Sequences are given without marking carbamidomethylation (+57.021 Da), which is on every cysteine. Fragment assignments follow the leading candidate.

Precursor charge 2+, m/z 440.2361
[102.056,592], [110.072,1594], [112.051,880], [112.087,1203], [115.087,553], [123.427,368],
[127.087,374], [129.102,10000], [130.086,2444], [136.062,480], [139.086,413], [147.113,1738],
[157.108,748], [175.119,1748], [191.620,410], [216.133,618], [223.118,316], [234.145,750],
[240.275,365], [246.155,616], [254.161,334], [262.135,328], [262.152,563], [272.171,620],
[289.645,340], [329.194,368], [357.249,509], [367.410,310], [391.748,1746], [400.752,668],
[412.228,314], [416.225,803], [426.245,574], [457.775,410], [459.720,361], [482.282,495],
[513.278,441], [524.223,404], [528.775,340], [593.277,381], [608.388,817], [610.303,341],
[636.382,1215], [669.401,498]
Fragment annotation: none made
Best hit: unknown

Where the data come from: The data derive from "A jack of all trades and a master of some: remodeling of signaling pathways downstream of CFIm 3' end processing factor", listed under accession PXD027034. Sample from Homo sapiens. The instrument was Q Exactive HF.